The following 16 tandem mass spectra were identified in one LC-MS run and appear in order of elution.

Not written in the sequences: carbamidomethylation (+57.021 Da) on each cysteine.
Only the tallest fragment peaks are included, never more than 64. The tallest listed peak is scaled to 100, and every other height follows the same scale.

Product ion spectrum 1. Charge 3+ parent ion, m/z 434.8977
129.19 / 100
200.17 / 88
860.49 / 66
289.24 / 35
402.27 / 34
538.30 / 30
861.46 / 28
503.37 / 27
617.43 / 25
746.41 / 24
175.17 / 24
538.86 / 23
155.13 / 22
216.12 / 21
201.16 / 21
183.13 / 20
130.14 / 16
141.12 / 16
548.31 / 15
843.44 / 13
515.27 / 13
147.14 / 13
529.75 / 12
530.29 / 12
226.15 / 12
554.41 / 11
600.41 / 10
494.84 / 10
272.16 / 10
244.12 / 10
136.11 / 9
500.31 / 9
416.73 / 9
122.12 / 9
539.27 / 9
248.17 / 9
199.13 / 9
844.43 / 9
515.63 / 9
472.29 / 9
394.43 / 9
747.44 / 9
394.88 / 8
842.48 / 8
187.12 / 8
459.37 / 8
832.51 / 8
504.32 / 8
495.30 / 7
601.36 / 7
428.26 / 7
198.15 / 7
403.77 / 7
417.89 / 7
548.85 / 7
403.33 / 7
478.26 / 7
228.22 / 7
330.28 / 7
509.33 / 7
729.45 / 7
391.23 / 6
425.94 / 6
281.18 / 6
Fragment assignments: {"y1+": 175.17, "y2+": 289.24, "y3+": 402.27, "y4+": 503.37, "y5+": 617.43, "y6+": 746.41, "y7+": 860.49, "y8++": 494.84, "y8+++": 330.28, "y9++": 538.30, "b2+": 228.22, "y2-NH3+": 272.16, "y5-NH3+": 600.41, "y6-NH3+": 729.45, "y7-H2O+": 842.48, "y7-NH3+": 843.44, "a2+": 200.17, "y3+ M+1": 403.33, "y4+ M+1": 504.32, "y6+ M+1": 747.44, "y7-NH3+ M+1": 844.43, "y7+ M+1": 861.46}
Best candidate: NISKNENTINR
Probability correct: 99%
Modified residues: none; Formula: C52H91N19O20; Cleavages seen: 9 of 10; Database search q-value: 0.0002; Neutral mass: 1301.671 Da

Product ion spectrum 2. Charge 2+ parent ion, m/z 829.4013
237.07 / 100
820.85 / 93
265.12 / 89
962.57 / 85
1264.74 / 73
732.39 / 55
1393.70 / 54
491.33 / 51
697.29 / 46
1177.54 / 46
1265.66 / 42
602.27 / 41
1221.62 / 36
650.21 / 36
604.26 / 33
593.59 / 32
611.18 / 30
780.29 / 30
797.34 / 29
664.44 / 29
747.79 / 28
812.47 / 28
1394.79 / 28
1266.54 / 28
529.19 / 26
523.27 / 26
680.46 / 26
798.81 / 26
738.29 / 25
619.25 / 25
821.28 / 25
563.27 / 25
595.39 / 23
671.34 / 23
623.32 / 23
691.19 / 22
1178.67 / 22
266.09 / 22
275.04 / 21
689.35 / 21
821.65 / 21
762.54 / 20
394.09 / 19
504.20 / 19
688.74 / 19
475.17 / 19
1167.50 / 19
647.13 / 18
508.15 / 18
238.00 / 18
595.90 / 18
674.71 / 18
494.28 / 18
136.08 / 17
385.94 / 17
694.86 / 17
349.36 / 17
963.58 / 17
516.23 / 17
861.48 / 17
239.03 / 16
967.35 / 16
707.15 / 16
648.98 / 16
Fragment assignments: {"y4+": 491.33, "y5+": 619.25, "y6+": 732.39, "y7+": 861.48, "y8+": 962.57, "y10+": 1177.54, "y11+": 1264.74, "y12+": 1393.70, "y12++": 697.29, "b2+": 265.12, "b3+": 394.09, "b7+": 797.34, "b10+": 1167.50, "b7-NH3+": 780.29, "a2+": 237.07, "precursor-H2O++": 820.85, "imm(Y)": 136.08, "y8+ M+1": 963.58, "y10+ M+1": 1178.67, "y11+ M+1": 1265.66, "y12+ M+1": 1394.79}
Best candidate: TYESSQTELQESKK
Probability correct: 99%
Modified residues: none; Formula: C69H112N18O29; Cleavages seen: 8 of 13; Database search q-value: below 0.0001; Neutral mass: 1656.788 Da

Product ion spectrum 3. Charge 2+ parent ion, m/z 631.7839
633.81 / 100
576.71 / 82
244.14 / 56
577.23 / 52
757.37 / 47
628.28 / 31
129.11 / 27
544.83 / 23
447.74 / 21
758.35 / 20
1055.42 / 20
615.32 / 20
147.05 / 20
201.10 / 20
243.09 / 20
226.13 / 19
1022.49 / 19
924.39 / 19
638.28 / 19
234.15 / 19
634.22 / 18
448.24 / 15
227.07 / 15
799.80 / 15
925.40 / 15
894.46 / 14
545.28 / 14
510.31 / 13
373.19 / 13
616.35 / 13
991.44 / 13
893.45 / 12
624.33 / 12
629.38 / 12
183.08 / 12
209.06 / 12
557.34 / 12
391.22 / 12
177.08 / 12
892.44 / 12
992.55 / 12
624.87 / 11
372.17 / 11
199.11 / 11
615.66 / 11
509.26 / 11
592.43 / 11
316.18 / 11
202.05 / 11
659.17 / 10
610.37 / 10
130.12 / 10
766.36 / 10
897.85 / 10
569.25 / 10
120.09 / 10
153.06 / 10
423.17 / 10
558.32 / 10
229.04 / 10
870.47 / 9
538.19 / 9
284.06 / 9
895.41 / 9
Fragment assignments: {"y1+": 147.05, "y5+": 545.28, "b2+": 243.09, "b3+": 372.17, "y1-H2O+": 129.11, "y2-NH3+": 244.14, "b2-NH3+": 226.13}
Best candidate: NQEWCNGINK
Probability correct: 90%
Modified residues: only the fixed ones; Formula: C52H79N17O18S; Cleavages seen: 4 of 9; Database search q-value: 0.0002; Neutral mass: 1261.553 Da

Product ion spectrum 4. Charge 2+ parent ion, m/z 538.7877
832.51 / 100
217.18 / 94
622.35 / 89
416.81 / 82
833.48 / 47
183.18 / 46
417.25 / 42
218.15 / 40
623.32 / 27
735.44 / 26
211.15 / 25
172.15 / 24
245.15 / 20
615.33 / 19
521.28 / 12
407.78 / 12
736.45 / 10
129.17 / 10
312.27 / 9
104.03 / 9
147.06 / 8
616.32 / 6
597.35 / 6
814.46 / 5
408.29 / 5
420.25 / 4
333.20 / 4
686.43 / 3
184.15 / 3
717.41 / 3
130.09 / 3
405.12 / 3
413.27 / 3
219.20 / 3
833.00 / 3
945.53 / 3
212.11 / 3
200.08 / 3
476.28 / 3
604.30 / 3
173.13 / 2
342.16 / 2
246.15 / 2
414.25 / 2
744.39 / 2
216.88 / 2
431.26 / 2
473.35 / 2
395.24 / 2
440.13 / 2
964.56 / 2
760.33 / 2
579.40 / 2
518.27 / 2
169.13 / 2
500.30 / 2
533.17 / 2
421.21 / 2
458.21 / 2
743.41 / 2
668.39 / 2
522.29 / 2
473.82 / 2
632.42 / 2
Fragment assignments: {"y1+": 147.06, "y3+": 333.20, "y4+": 420.25, "y5+": 521.28, "y6+": 622.35, "y7+": 735.44, "y8+": 832.51, "y8++": 416.81, "y9+": 945.53, "y9++": 473.35, "b2+": 245.15, "b3+": 342.16, "b7+": 744.39, "y1-H2O+": 129.17, "y2-H2O+": 200.08, "y6-H2O+": 604.30, "y7-H2O+": 717.41, "y8-H2O+": 814.46, "y8-H2O++": 407.78, "a2+": 217.18, "y5+ M+1": 522.29, "y6+ M+1": 623.32, "y7+ M+1": 736.45}
Best candidate: MLPITTSDAK
Probability correct: 99%
Modified residues: none; Formula: C46H81N11O16S; Cleavages seen: 8 of 9; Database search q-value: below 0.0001; Neutral mass: 1075.561 Da

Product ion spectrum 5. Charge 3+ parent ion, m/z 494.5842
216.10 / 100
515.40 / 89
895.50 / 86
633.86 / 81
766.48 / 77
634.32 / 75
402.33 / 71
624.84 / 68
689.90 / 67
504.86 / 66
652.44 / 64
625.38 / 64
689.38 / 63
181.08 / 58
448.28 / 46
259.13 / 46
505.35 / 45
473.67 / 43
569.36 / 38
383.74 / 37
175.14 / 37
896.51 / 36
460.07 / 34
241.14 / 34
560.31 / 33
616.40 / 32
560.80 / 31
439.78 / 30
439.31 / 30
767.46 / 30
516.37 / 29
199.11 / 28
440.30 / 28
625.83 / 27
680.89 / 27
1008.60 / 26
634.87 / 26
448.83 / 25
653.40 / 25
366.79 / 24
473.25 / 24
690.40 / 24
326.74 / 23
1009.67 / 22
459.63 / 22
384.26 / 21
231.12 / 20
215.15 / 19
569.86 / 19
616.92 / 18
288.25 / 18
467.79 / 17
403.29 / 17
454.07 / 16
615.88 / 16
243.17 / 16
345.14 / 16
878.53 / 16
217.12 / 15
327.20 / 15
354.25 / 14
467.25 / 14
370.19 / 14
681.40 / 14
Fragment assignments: {"y1+": 175.14, "y2+": 288.25, "y3+": 402.33, "y4+": 515.40, "y5+": 652.44, "y5++": 326.74, "y6+": 766.48, "y6++": 383.74, "y7+": 895.50, "y7++": 448.28, "y8+": 1008.60, "y8++": 504.86, "y9++": 569.36, "y10++": 633.86, "b2+": 216.10, "b3+": 345.14, "y7-NH3+": 878.53, "b2-NH3+": 199.11, "b3-H2O+": 327.20, "y3+ M+1": 403.29, "y4+ M+1": 516.37, "y5+ M+1": 653.40, "y6+ M+1": 767.46, "y7+ M+1": 896.51}
Best candidate: SQEEIENHINLR
Probability correct: 99%
Modified residues: none; Formula: C61H100N20O23; Cleavages seen: 10 of 11; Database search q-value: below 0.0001; Neutral mass: 1480.731 Da

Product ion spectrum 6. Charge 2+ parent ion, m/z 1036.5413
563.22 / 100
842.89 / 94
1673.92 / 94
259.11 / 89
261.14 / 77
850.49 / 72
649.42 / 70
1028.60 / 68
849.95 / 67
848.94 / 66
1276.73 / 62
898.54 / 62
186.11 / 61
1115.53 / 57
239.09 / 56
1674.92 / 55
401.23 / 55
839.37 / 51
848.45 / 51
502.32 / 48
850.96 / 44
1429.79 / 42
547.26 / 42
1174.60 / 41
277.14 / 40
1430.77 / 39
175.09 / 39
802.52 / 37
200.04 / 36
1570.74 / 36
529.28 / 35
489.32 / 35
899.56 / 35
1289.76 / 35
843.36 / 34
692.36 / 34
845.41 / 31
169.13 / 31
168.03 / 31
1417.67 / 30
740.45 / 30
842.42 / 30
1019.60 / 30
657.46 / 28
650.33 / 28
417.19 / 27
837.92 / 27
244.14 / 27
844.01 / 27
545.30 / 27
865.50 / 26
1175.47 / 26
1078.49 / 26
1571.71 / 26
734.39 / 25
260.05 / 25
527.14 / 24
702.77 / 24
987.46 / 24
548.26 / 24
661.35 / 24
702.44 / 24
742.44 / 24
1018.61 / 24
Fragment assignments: {"y2+": 261.14, "y4+": 502.32, "y6+": 702.44, "y8+": 898.54, "y17++": 987.46, "b10+": 1174.60, "b14+": 1570.74, "y2-NH3+": 244.14, "a2+": 200.04, "y8+ M+1": 899.56, "b10+ M+1": 1175.47, "b14+ M+1": 1571.71}
Best candidate: VKEEGLQCTEPVTVQINK
Probability correct: 90%
Modified residues: only the fixed ones; Formula: C88H150N24O31S; Cleavages seen: 5 of 17; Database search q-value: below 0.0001; Neutral mass: 2071.068 Da

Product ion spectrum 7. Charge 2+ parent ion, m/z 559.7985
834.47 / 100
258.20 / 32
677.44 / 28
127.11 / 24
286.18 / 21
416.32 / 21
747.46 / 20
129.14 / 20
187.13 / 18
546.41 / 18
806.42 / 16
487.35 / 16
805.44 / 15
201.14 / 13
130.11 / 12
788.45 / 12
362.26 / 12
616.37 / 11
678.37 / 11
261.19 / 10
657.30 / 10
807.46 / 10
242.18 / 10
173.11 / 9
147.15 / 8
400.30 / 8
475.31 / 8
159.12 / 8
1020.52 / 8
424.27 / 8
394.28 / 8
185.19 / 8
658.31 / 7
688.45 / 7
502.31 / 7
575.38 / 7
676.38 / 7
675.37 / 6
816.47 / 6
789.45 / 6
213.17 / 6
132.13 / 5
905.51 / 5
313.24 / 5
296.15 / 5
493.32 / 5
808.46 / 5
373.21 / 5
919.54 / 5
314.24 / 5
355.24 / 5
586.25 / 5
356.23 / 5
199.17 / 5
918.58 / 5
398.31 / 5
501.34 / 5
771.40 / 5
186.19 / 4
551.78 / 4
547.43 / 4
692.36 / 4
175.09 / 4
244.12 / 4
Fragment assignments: {"y1+": 147.15, "y2+": 261.19, "y3+": 362.26, "y4+": 475.31, "y5+": 546.41, "y6+": 677.44, "y7+": 805.44, "y8+": 918.58, "b2+": 201.14, "b3+": 314.24, "y1-H2O+": 129.14, "y2-NH3+": 244.12, "y7-NH3+": 788.45, "b3-H2O+": 296.15, "b4-H2O+": 424.27, "a2+": 173.11, "a3+": 286.18, "a6+": 616.37, "y5+ M+1": 547.43, "y6+ M+1": 678.37, "y7-NH3+ M+1": 789.45}
Best candidate: EALQMALTNK
Probability correct: 99%
Modified residues: none; Formula: C47H83N13O16S; Cleavages seen: 8 of 9; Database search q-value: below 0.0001; Neutral mass: 1117.582 Da

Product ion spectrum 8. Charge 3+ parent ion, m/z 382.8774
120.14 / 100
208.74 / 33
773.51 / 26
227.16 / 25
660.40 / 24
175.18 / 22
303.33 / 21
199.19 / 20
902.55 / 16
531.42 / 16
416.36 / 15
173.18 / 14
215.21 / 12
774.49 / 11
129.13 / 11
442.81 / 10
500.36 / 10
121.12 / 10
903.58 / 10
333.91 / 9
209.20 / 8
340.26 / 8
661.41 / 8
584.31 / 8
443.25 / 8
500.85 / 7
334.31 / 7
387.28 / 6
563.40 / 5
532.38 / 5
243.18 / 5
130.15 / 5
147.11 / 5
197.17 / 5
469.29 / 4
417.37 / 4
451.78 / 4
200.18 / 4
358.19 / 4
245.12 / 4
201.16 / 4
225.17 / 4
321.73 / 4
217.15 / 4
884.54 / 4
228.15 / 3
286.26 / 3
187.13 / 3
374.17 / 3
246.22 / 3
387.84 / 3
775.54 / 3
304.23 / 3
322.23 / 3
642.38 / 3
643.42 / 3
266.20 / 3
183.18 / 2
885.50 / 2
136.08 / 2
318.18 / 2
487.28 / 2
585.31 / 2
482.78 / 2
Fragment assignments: {"y1+": 175.18, "y2+": 303.33, "y3+": 416.36, "y3++": 208.74, "y4+": 531.42, "y4++": 266.20, "y5+": 660.40, "y6+": 773.51, "y6++": 387.28, "y7+": 902.55, "y7++": 451.78, "y8++": 500.36, "y8+++": 333.91, "b2+": 245.12, "b3+": 374.17, "b4+": 487.28, "y2-NH3+": 286.26, "y5-H2O+": 642.38, "y7-H2O+": 884.54, "y7-H2O++": 442.81, "b2-H2O+": 227.16, "b4-H2O+": 469.29, "a2+": 217.15, "imm(F)": 120.14, "y3+ M+1": 417.37, "y4+ M+1": 532.38, "y5+ M+1": 661.41, "y6+ M+1": 774.49, "y7+ M+1": 903.58}
Best candidate: FPELEDLKR
Probability correct: 99%
Modified residues: none; Formula: C52H83N13O16; Cleavages seen: 8 of 8; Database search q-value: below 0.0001; Neutral mass: 1145.610 Da

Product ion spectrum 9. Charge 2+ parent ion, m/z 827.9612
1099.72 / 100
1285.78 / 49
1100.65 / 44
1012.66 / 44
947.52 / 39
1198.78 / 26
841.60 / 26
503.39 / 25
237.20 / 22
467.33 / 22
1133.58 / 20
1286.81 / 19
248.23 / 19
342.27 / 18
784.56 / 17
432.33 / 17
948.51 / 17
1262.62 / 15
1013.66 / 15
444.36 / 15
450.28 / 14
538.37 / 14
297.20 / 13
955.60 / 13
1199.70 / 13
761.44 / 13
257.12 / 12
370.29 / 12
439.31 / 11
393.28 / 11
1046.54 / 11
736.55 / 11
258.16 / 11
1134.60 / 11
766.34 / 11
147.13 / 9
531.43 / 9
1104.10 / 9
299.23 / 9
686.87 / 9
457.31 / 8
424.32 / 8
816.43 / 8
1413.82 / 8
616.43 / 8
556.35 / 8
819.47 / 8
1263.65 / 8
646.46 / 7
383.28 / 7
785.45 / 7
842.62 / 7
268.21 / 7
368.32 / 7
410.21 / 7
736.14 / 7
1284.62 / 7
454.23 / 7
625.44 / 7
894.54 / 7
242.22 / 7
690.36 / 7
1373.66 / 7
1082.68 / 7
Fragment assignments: {"y1+": 147.13, "y2+": 248.23, "y4+": 432.33, "y5+": 503.39, "y6+": 616.43, "y8+": 784.56, "y9+": 841.60, "y10+": 955.60, "y11+": 1012.66, "y12+": 1099.72, "y13+": 1198.78, "y14+": 1285.78, "y16+": 1413.82, "b3+": 242.22, "b4+": 299.23, "b5+": 370.29, "b6+": 457.31, "b7+": 556.35, "y12-NH3+": 1082.68, "b6-H2O+": 439.31, "b7-H2O+": 538.37, "b8-H2O+": 625.44, "a5+": 342.27, "y8+ M+1": 785.45, "y9+ M+1": 842.62, "y11+ M+1": 1013.66, "y12+ M+1": 1100.65, "y13+ M+1": 1199.70, "y14+ M+1": 1286.81}
Best candidate: GALGASVSGNGPAIAAITK
Probability correct: 99%
Modified residues: none; Formula: C71H123N21O24; Cleavages seen: 14 of 18; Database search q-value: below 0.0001; Neutral mass: 1653.908 Da

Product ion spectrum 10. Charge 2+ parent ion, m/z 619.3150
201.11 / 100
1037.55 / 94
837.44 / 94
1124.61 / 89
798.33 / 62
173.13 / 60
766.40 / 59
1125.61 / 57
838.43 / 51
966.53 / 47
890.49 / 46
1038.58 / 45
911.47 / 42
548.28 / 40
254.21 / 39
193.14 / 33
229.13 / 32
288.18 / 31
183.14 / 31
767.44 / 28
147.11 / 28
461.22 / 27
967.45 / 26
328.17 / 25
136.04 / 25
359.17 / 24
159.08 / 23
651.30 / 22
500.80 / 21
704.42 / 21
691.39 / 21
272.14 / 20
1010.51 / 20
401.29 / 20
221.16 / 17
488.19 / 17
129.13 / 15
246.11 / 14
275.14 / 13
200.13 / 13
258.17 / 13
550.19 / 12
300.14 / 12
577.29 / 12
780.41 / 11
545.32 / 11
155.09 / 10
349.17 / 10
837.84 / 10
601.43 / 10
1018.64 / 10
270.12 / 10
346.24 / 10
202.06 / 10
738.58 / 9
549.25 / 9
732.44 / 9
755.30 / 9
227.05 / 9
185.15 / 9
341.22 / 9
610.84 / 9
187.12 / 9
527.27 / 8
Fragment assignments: {"y1+": 147.11, "y2+": 275.14, "y3+": 461.22, "y4+": 548.28, "y6+": 766.40, "y7+": 837.44, "y8+": 966.53, "y9+": 1037.55, "y10+": 1124.61, "b2+": 201.11, "b3+": 272.14, "b4+": 401.29, "y1-H2O+": 129.13, "y2-NH3+": 258.17, "b2-H2O+": 183.14, "b3-H2O+": 254.21, "a2+": 173.13, "imm(W)": 159.08, "y4+ M+1": 549.25, "y6+ M+1": 767.44, "y8+ M+1": 967.45, "y9+ M+1": 1038.58, "y10+ M+1": 1125.61}
Best candidate: ISAEAFASWQK
Probability correct: 99%
Modified residues: none; Formula: C57H84N14O17; Cleavages seen: 9 of 10; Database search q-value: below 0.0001; Neutral mass: 1236.615 Da

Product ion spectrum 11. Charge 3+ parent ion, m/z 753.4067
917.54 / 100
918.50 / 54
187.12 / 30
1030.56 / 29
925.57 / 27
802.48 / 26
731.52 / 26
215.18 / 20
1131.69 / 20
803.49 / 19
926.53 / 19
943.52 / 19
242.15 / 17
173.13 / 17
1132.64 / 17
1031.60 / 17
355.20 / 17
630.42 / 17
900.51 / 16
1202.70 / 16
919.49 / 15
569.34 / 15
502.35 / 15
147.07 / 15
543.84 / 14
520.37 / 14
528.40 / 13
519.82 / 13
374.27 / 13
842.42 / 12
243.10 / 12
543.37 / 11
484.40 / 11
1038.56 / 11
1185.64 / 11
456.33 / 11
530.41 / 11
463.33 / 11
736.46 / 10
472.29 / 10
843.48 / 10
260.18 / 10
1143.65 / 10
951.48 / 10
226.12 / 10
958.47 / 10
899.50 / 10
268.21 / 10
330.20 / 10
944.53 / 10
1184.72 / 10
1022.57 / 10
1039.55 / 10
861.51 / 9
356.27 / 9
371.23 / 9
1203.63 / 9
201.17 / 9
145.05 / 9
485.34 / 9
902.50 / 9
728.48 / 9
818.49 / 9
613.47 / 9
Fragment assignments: {"y1+": 147.07, "y3+": 374.27, "y4+": 502.35, "y5+": 630.42, "y6+": 731.52, "y7+": 802.48, "y8+": 917.54, "y9+": 1030.56, "y10+": 1131.69, "y11+": 1202.70, "b2+": 173.13, "b8+": 842.42, "y8-H2O+": 899.50, "y8-NH3+": 900.51, "y11-NH3+": 1185.64, "b4-H2O+": 355.20, "b10-H2O++": 519.82, "a2+": 145.05, "b3-H2O+ or y2-H2O+": 242.15, "b3+ or y2+": 260.18, "b9+ or y17++": 943.52, "y8+ M+1": 918.50, "y9+ M+1": 1031.60, "y10+ M+1": 1132.64, "y11+ M+1": 1203.63}
Best candidate: ATSIQNQVTLATIDATQQNIK
Probability correct: 99%
Modified residues: none; Formula: C95H164N28O35; Cleavages seen: 12 of 20; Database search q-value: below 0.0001; Neutral mass: 2257.198 Da

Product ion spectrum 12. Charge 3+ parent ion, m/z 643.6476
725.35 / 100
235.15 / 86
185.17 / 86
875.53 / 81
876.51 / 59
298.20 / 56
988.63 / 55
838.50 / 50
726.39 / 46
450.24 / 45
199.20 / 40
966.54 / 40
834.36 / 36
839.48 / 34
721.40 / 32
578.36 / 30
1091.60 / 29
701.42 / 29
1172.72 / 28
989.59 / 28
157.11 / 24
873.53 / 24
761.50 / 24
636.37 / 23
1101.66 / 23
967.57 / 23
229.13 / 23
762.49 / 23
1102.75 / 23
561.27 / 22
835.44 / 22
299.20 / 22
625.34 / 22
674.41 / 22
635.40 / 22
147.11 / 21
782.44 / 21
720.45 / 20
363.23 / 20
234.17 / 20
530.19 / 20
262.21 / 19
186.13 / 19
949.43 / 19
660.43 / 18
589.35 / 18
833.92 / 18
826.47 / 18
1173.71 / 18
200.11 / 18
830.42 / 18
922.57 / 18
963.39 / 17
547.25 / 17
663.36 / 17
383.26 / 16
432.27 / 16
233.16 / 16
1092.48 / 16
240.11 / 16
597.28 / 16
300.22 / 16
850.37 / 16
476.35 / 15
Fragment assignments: {"y1+": 147.11, "y2+": 262.21, "y3+": 363.23, "y4+": 450.24, "y5+": 578.36, "y6+": 725.35, "y7+": 838.50, "y8+": 966.54, "y14++": 833.92, "b6+": 721.40, "b8+": 963.39, "b9+": 1091.60, "y4-H2O+": 432.27, "y5-NH3+": 561.27, "a2+": 235.15, "y7+ M+1": 839.48, "y8+ M+1": 967.57, "b9+ M+1": 1092.48}
Best candidate: DFSKDQLEQIFQSTDK
Probability correct: 99%
Modified residues: none; Formula: C84H129N21O31; Cleavages seen: 10 of 15; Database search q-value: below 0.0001; Neutral mass: 1927.921 Da

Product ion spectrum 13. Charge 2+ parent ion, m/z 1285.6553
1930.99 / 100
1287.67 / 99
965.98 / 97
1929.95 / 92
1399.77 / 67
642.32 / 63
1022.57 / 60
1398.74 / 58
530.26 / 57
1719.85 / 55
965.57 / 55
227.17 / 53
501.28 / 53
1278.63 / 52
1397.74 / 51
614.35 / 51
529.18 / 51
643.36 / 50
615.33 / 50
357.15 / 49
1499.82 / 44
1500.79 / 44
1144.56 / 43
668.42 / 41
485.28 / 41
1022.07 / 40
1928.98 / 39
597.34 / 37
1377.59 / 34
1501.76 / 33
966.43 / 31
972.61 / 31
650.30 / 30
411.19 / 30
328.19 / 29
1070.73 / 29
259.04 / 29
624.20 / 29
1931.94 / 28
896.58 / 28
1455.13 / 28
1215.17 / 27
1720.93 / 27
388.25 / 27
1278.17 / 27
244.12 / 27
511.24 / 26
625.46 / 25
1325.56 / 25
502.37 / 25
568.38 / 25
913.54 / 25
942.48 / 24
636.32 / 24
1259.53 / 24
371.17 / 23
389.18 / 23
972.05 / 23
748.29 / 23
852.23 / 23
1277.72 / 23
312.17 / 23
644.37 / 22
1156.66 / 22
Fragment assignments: {"y3+": 388.25, "y5+": 530.26, "y12+": 1397.74, "y17+": 1928.98, "b5+": 529.18, "b6+": 642.32, "b8+": 852.23, "b13+": 1399.77, "y3-NH3+": 371.17, "y6-NH3+": 650.30, "b5-H2O+": 511.24, "b6-H2O+": 624.20, "a5+": 501.28, "a6+": 614.35}
Best candidate: LGDGWLPIGYTPELFEDHAAQIK
Probability correct: 90%
Modified residues: none; Formula: C120H176N28O35; Cleavages seen: 7 of 22; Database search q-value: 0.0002; Neutral mass: 2569.296 Da

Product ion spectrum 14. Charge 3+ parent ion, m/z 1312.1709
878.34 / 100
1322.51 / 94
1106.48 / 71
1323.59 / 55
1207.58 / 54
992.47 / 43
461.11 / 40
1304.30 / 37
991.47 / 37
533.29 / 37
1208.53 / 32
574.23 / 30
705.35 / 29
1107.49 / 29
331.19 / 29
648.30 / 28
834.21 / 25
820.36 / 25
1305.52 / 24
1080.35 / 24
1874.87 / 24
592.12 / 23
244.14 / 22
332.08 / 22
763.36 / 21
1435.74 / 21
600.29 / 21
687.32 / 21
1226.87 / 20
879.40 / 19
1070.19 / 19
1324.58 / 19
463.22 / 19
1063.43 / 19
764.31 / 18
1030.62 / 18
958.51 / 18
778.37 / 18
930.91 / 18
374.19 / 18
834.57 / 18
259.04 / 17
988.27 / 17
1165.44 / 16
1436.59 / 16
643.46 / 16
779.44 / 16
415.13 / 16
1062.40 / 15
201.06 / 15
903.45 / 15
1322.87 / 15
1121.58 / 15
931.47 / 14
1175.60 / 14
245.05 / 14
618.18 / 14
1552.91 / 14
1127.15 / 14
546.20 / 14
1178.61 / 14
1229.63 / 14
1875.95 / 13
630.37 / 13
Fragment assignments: {"y2+": 244.14, "y3+": 331.19, "y5+": 533.29, "y6+": 648.30, "y7+": 763.36, "y8+": 878.34, "y9+": 991.47, "y10+": 1106.48, "y11+": 1207.58, "y13+": 1435.74, "b4+": 463.22, "b5+": 592.12, "b6+": 705.35, "b7+": 834.21, "b9+": 1080.35, "y6-H2O+": 630.37, "b2-H2O+": 201.06, "b5-H2O+": 574.23, "b6-H2O+": 687.32, "a10+": 1165.44, "b9-H2O+ or y19-H2O++": 1062.40, "y12+ or b11+": 1322.51, "y8+ M+1": 879.40, "y10+ M+1": 1107.49, "y11+ M+1": 1208.53, "y13+ M+1": 1436.59}
Best candidate: MSDEELEMDLEGDLDADMDDDDLDTDLDDDSDSPK
Probability correct: 90%
Modified residues: none; Formula: C154H236N36O78S3; Cleavages seen: 15 of 34; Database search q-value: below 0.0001; Neutral mass: 3933.491 Da

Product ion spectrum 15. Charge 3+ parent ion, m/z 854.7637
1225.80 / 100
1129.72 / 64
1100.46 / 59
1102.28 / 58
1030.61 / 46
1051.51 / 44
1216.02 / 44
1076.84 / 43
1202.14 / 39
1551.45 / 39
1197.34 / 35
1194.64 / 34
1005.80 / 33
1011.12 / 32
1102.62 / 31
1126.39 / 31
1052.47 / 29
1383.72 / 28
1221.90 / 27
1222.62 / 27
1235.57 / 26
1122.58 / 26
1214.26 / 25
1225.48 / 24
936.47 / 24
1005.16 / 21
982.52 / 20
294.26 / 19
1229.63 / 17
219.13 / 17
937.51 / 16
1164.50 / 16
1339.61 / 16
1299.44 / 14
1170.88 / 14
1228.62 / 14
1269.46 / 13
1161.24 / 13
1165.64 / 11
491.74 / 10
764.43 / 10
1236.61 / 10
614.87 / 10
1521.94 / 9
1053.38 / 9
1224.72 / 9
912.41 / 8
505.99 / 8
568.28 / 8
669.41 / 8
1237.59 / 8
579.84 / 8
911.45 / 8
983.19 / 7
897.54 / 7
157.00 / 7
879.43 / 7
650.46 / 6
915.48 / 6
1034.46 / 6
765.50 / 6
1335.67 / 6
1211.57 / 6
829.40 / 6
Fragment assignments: {"y2+": 294.26, "y5+": 650.46, "y6+": 764.43, "y7+": 879.43, "y8+": 936.47, "y9+": 1051.51, "y10+": 1164.50, "y11+": 1235.57, "b8+": 915.48, "b11+": 1228.62, "b11++": 614.87, "y9-NH3+": 1034.46, "b8-H2O+": 897.54, "b11-NH3+": 1211.57, "b19-H2O++": 1005.16, "b21-H2O++": 1126.39, "a2+": 219.13, "y6+ M+1": 765.50, "y8+ M+1": 937.51, "y9+ M+1": 1052.47, "y10+ M+1": 1165.64, "y11+ M+1": 1236.61}
Best candidate: VFPNLNETLEAVALDGDNNEIFK
Probability correct: 99%
Modified residues: none; Formula: C114H176N28O39; Cleavages seen: 10 of 22; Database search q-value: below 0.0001; Neutral mass: 2561.269 Da

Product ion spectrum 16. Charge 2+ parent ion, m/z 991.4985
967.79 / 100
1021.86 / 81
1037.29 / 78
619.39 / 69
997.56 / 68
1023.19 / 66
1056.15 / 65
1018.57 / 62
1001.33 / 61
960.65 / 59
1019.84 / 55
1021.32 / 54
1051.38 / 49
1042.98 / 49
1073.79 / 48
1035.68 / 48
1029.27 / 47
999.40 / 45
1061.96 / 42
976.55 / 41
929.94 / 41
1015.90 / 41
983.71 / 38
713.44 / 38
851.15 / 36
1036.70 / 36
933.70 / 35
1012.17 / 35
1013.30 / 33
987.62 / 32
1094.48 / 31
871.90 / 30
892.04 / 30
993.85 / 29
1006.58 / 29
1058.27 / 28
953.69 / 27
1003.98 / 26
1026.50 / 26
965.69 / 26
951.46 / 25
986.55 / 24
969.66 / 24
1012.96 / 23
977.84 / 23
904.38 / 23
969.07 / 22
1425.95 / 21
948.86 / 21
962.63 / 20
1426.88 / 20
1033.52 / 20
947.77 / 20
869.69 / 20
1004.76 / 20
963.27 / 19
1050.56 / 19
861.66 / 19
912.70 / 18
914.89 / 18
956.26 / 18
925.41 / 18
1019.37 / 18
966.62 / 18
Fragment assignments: {"y5+": 619.39, "y9+": 1033.52, "b9+": 1050.56}
Best candidate: DGTLFWNDTTVIPFLDK
Probability correct: 90%
Modified residues: none; Formula: C93H136N20O28; Cleavages seen: 3 of 16; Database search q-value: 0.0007; Neutral mass: 1980.982 Da

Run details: Sample source (organism): Nitrosopumilus maritimus SCM1. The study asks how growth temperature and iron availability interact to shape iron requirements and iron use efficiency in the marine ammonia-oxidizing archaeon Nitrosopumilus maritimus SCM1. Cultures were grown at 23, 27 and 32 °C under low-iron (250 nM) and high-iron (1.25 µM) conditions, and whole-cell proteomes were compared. The sample: strain: SCM1; material: whole cells; medium: trace metal clean medium with 1 mM ammonia. Digestion was done with trypsin. Instrument = Orbitrap Fusion. Expect fragment mass errors of up to 0.5 m/z.